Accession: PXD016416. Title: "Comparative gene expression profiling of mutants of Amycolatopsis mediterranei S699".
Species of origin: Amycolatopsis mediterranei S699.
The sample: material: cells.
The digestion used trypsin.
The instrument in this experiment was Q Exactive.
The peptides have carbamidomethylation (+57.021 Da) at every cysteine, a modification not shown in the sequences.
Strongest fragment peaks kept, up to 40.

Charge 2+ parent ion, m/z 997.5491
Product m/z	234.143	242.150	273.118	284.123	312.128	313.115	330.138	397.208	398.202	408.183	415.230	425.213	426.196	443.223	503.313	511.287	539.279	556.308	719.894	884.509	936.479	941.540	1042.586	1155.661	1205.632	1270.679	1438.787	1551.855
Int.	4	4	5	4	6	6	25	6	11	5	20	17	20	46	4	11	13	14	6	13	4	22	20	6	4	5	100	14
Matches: {"SNAGIIPADITGPGNIGLVSK": "very high, 98%"}
Monoisotopic mass: 1993.0844 Da
Error: -0.4 ppm
Matched intensity: 92%
Bond coverage: 11 of 20
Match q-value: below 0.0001
Observed mass: 1993.084 Da
Ion assignments: y_2 = 234.143 | y_5 = 503.313 | y_9 = 884.509 | y_10 = 941.540 | y_11 = 1042.586 | y_12 = 1155.661 | y_13 = 1270.679 | y_15 = 1438.787 | y_15^2 = 719.894 | y_16 = 1551.855 | b_3 = 273.118 | b_4 = 330.138 | b_5 = 443.223 | b_6 = 556.308 | b_4-18 = 312.128 | b_4-17 = 313.115 | b_5-18 = 425.213 | b_5-17 = 426.196 | b_6-17 = 539.279 | a_5 = 415.230 | int(AGI) = 242.150 | int(PAD) = 284.123 | int(IPAD) = 397.208